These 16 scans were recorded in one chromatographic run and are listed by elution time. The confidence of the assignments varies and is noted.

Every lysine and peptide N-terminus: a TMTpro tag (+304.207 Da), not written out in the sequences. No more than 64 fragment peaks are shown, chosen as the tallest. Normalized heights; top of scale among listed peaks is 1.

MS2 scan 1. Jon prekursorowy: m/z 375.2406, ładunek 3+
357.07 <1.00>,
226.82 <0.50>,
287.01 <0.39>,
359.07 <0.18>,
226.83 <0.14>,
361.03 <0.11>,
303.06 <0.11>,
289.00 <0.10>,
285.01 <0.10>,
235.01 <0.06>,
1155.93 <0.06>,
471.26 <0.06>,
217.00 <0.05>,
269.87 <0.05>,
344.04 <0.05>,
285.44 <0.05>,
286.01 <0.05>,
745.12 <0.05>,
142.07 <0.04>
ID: no reliable match
Measured neutral mass: 1122.700 Da

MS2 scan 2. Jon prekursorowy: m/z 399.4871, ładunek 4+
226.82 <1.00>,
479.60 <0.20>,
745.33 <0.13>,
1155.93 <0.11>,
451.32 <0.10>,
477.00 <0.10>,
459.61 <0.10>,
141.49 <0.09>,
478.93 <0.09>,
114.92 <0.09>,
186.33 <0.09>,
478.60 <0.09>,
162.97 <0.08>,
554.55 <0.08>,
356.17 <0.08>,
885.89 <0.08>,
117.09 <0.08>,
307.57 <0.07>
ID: no confident match
Measured neutral mass: 1593.919 Da

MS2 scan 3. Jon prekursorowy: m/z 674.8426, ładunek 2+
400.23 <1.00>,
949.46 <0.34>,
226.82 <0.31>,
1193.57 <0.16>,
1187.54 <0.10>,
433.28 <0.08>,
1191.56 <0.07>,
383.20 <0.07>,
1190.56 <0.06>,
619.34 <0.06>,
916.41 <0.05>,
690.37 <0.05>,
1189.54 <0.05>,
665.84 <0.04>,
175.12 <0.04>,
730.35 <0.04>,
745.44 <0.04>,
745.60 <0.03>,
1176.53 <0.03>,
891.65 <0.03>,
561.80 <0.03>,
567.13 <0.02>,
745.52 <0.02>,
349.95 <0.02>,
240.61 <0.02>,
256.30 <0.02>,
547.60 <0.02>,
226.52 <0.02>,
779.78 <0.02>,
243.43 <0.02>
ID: QGEAGSDPAGR
Conf.: 75%
Other possibilities: other (25%)
Measured neutral mass: 1347.671 Da
Fragment assignments:
- 175.12: y1 +R
- 400.23: y4 +PAG
- 730.35: y8
- 916.41: y10 +GE
- 433.28: b1 +Q
- 619.34: b3 +GE
- 690.37: b4 +A
- 949.46: b7 +GSD
- 383.20: y4-NH3
- 665.84: p-H2O^2

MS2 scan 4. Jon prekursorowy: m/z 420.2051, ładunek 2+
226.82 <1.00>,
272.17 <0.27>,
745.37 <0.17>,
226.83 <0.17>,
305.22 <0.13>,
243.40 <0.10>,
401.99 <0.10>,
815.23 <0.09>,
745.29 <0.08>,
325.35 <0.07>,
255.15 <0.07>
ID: no peptide assigned
Measured neutral mass: 838.396 Da

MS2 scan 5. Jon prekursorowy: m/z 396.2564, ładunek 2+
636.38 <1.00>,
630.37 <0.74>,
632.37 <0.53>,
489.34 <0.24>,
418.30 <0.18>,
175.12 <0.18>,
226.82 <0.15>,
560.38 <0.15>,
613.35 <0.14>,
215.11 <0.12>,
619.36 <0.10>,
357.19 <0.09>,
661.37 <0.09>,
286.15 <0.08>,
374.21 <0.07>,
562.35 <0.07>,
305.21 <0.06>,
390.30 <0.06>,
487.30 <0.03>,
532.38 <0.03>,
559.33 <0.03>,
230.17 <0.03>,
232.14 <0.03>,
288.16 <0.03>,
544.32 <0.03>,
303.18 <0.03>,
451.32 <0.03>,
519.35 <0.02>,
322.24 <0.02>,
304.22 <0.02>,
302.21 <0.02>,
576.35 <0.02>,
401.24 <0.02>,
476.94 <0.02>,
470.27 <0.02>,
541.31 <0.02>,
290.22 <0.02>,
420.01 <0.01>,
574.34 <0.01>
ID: none found
Measured neutral mass: 790.498 Da

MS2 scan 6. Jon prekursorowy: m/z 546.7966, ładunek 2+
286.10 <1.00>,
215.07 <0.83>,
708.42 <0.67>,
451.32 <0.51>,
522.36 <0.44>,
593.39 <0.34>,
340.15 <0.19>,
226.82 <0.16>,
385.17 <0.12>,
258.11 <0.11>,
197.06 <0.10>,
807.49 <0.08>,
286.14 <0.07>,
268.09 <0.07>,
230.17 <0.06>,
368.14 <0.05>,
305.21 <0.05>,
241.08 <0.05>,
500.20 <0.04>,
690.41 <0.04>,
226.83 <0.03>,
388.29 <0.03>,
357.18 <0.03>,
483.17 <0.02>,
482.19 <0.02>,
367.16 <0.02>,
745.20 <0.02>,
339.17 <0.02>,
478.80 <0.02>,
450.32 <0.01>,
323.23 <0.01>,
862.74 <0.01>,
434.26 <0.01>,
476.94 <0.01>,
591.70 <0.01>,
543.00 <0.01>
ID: not identified
Measured neutral mass: 1091.579 Da

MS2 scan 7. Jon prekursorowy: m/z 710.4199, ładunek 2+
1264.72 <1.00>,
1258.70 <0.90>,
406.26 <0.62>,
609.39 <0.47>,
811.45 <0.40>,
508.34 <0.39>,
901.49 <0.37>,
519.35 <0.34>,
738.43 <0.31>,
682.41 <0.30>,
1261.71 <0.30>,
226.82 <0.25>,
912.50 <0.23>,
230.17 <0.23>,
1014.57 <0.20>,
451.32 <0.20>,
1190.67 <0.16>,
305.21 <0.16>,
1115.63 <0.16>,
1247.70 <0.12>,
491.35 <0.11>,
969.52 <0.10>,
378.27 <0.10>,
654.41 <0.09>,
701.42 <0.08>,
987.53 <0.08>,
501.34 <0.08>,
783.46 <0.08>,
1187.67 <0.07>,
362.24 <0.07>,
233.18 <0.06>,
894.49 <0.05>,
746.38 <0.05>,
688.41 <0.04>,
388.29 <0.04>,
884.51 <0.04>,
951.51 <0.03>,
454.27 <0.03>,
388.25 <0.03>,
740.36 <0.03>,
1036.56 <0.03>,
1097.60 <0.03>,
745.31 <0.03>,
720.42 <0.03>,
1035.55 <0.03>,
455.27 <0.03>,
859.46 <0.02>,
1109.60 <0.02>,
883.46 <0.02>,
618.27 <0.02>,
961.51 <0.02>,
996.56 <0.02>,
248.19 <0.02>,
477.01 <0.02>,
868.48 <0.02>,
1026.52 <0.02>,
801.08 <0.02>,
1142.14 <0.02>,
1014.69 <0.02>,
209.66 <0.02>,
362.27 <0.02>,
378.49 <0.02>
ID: TIYETGK
Conf.: 95%
Other possibilities: -
Chemical formula: C52[13C]14H108N10[15N]4O19
Calculated mass: 1418.8266 Da
Error: -1.0 ppm
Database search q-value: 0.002
Measured neutral mass: 1418.825 Da
Residues whose order the peaks leave open: none
Fragment assignments:
- 451.32: y1 +K
- 508.34: y2 +G
- 609.39: y3 +T
- 738.43: y4 +E
- 901.49: y5 +Y
- 1014.57: y6 +I
- 406.26: b1 +T
- 519.35: b2 +I
- 682.41: b3 +Y
- 811.45: b4 +E
- 912.50: b5 +T
- 969.52: b6 +G
- 720.42: y4-H2O
- 996.56: y6-H2O
- 501.34: b2-H2O
- 894.49: b5-H2O
- 951.51: b6-H2O
- 378.27: a1
- 491.35: a2
- 654.41: a3
- 783.46: a4
- 884.51: a5
- 701.42: p-H2O^2
- 305.21: intact tag

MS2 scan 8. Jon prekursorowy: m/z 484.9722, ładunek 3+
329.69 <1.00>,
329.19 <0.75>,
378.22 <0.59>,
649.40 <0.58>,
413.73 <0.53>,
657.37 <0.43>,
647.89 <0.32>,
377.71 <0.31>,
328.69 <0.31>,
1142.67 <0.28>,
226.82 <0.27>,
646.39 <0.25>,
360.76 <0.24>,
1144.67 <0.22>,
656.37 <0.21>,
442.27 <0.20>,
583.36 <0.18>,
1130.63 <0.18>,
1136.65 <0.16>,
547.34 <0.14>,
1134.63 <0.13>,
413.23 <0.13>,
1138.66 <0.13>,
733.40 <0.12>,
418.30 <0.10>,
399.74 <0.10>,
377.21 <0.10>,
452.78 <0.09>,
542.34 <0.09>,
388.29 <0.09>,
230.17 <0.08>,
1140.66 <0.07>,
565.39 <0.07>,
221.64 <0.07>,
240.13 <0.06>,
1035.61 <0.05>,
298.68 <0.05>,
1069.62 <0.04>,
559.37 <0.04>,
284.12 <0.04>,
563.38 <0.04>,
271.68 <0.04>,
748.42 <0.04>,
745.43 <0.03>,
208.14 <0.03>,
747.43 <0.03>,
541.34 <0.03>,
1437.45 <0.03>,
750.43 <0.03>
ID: LEADKLR
Conf.: 30%
Other possibilities: other (70%)
Measured neutral mass: 1451.895 Da
Fragment assignments:
- 360.76: y3^2 +KLR
- 1035.61: y6 +EAD
- 418.30: b1 +L
- 547.34: b2 +E
- 733.40: b4 +AD
- 583.36: b5^2 +K

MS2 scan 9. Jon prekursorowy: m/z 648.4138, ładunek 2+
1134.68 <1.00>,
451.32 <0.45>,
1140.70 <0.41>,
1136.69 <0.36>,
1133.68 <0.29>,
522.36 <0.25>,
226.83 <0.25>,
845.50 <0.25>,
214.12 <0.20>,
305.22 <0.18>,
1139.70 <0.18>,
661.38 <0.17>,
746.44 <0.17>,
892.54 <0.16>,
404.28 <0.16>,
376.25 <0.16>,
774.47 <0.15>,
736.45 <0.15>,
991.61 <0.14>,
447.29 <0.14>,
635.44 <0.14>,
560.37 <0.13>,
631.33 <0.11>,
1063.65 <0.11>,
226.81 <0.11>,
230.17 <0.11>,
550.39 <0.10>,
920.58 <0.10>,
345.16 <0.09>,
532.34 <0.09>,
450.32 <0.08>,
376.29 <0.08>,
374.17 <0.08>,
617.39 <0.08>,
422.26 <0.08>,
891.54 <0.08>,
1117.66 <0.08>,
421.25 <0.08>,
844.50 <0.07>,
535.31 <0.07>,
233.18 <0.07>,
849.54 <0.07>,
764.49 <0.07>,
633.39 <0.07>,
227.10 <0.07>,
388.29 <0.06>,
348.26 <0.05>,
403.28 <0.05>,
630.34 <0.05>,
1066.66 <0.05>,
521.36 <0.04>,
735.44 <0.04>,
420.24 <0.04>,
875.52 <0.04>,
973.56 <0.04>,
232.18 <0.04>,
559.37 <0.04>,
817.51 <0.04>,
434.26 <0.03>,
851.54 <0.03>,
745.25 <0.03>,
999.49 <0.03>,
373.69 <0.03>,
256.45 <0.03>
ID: AALGEVK
Conf.: 90%
Other possibilities: -
Chemical formula: C46[13C]14H104N10[15N]4O16
Calculated mass: 1294.8106 Da
Error: +1.9 ppm
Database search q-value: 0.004
Measured neutral mass: 1294.813 Da
Residues whose order the peaks leave open: none
Fragment assignments:
- 451.32: y1 +K
- 550.39: y2 +V
- 736.45: y4 +GE
- 849.54: y5 +L
- 920.58: y6 +A
- 376.25: b1 +A
- 447.29: b2 +A
- 560.37: b3 +L
- 617.39: b4 +G
- 746.44: b5 +E
- 845.50: b6 +V
- 348.26: a1
- 817.51: a6
- 305.22: intact tag

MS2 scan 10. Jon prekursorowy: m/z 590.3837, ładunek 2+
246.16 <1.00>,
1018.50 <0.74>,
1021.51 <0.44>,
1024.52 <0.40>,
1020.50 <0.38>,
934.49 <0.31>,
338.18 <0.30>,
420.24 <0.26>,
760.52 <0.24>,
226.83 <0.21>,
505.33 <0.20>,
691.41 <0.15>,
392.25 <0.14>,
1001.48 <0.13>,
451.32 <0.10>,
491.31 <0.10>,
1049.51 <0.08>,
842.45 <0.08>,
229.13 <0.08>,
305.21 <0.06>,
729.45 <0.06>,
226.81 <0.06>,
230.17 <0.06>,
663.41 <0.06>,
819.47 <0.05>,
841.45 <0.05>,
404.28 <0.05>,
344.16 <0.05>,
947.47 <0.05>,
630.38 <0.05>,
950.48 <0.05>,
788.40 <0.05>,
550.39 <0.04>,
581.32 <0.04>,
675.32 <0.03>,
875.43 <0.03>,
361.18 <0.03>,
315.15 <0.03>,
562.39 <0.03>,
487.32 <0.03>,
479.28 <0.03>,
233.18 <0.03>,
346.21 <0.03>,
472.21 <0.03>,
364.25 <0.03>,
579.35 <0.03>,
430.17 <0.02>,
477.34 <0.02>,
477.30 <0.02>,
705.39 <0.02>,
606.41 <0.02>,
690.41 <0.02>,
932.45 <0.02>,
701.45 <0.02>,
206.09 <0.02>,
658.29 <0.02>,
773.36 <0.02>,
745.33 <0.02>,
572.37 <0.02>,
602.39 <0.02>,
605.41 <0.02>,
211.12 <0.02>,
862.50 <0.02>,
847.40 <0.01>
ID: no peptide assigned
Measured neutral mass: 1178.753 Da

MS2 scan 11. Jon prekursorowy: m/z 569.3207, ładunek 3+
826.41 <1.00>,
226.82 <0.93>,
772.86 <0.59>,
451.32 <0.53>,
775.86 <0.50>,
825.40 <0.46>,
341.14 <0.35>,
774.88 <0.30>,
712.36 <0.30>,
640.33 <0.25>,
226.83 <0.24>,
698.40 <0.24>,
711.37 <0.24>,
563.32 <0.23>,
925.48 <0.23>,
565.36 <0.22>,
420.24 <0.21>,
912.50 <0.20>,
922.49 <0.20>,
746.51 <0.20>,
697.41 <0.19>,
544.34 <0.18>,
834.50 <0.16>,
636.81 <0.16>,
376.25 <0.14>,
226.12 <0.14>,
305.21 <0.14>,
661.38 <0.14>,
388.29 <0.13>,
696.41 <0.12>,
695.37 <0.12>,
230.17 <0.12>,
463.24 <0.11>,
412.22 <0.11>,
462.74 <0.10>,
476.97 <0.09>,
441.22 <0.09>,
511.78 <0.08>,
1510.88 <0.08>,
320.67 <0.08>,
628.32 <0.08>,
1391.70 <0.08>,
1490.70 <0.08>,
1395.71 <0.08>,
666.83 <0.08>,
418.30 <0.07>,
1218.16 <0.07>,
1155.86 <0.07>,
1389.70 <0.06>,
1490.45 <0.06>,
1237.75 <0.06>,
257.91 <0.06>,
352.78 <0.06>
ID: no reliable match
Measured neutral mass: 1704.940 Da

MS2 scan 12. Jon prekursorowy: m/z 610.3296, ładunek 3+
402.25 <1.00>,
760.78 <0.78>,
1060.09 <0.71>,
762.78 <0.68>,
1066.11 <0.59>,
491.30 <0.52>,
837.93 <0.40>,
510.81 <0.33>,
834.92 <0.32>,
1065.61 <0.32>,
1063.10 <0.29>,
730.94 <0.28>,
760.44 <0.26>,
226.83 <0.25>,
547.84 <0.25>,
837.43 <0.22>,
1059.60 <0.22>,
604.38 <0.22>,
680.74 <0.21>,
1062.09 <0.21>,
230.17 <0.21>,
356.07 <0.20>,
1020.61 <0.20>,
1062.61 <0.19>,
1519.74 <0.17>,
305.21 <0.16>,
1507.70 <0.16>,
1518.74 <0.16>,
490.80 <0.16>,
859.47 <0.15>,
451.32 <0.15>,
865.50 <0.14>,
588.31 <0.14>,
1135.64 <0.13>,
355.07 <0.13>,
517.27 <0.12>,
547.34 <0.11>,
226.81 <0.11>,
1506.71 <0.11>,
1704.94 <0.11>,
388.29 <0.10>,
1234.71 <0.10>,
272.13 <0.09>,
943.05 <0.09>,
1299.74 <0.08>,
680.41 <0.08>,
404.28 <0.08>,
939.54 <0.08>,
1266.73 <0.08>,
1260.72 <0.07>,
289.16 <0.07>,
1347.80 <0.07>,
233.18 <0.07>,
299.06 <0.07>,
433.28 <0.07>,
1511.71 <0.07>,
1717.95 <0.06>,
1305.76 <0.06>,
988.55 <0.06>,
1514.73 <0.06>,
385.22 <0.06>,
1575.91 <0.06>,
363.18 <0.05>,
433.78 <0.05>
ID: unidentified
Measured neutral mass: 1827.967 Da

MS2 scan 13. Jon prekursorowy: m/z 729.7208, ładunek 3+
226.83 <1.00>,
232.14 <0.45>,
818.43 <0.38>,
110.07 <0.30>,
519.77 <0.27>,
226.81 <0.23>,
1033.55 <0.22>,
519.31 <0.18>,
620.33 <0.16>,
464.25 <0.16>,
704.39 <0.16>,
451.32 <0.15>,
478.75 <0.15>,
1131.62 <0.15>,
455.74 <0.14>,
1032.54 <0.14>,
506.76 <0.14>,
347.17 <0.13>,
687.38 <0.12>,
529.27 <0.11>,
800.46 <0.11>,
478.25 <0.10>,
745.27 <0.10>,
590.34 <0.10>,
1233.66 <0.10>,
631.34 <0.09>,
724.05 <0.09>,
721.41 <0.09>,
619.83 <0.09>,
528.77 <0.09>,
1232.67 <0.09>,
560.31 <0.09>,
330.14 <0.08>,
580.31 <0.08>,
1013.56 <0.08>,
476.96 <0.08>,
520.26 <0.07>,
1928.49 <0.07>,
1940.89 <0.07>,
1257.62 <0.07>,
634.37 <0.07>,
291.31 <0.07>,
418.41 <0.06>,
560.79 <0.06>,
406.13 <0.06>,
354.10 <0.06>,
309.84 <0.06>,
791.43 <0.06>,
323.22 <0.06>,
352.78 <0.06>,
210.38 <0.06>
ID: unknown
Measured neutral mass: 2186.141 Da

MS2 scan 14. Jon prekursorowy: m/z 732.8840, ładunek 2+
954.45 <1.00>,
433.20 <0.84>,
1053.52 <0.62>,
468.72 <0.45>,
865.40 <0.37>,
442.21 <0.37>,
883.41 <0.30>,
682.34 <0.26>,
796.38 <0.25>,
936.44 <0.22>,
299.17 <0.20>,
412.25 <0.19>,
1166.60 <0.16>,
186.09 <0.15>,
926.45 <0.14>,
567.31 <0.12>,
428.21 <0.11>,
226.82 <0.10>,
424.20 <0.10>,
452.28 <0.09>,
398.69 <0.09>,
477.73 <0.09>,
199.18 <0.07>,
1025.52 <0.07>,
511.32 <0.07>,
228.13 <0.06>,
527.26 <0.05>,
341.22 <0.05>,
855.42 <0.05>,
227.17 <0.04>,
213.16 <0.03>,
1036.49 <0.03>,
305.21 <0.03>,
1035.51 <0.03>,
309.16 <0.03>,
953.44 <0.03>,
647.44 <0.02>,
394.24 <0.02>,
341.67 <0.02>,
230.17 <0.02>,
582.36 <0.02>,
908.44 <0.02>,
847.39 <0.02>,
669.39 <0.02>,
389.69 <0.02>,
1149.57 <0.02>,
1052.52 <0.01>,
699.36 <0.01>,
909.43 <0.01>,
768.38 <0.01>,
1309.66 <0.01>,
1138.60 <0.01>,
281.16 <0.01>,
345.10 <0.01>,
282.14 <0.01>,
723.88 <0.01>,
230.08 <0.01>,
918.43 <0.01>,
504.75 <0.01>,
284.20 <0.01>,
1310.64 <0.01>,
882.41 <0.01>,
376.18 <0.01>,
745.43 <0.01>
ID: unassigned
Measured neutral mass: 1463.753 Da

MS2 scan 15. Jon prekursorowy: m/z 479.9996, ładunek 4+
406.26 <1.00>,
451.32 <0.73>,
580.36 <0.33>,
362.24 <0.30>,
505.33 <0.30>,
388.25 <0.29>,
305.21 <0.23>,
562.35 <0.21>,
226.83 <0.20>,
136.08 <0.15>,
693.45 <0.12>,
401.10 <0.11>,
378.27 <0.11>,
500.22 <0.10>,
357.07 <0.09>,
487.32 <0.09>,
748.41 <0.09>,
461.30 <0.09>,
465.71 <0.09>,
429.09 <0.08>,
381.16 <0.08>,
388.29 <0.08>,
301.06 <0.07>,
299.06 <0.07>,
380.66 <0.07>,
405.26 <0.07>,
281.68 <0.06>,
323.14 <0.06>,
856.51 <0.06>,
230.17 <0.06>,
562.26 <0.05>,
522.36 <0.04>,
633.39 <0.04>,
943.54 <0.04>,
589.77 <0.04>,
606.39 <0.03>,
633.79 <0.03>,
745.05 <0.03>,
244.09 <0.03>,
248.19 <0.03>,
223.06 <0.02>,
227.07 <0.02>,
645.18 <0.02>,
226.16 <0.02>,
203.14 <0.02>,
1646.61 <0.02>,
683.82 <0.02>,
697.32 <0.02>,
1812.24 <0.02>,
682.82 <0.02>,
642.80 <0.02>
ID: unknown
Measured neutral mass: 1915.969 Da

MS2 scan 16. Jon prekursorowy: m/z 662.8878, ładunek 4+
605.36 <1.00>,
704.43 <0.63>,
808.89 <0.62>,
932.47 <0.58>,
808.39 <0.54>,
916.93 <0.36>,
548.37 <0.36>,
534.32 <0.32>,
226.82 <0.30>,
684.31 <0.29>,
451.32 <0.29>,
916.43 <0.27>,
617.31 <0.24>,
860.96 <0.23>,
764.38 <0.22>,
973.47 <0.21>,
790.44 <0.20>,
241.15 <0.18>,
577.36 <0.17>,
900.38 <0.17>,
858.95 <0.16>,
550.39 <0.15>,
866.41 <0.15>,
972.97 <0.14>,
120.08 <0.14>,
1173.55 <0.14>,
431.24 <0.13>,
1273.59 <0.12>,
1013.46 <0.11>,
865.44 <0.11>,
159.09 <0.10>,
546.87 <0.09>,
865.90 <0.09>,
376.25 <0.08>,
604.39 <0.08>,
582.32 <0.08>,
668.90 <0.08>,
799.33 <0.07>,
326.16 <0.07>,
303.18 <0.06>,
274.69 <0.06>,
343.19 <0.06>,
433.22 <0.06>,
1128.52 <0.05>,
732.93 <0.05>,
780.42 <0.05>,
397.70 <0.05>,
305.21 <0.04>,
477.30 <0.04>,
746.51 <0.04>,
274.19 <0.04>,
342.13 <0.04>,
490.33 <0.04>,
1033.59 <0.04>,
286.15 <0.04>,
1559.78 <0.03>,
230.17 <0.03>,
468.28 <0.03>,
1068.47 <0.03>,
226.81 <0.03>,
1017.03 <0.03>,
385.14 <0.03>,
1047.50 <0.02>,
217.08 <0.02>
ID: IEKIDEQDFTSALVK
Conf.: 90%
Other possibilities: -
Chemical formula: C101[13C]21H201N21[15N]6O36
Calculated mass: 2647.5254 Da
Error: -1.3 ppm
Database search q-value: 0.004
Measured neutral mass: 2647.522 Da
Residues whose order the peaks leave open: I1-K3, D5-E6, F9-L13
Fragment assignments:
- 451.32: y1 +K
- 550.39: y2 +V
- 490.33: b3^2 +IEK
- 546.87: b4^2 +I
- 668.90: b6^2 +DE
- 732.93: b7^2 +Q
- 790.44: b8^2 +D
- 120.08: imm(F)
- 305.21: intact tag
Probable co-eluting peptide: ATGAVITDWRPEDPAFWQQR, charge 4, m/z 662.84; its peaks: y2 303.18, y3 431.24, b2 477.30, b3 534.32, b4 605.36, y4 617.31, b5 704.43, y5 764.38, y7 932.47, b8 1033.59, y8 1047.50, y10 1273.59

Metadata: The sample derives from Bdellovibrio bacteriovorus HD100. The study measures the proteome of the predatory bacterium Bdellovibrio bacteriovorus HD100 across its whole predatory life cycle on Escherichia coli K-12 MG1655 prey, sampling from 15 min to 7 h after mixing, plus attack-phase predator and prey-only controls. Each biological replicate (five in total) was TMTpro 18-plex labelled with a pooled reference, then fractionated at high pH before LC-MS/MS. Experimental condition: strain: HD100 and K-12 MG1655; material: cell pellet; genotype: wild type; medium: Ca/HEPES buffer. Peptides were produced with trypsin as the protease. For these measurements the instrument was Orbitrap Fusion Lumos.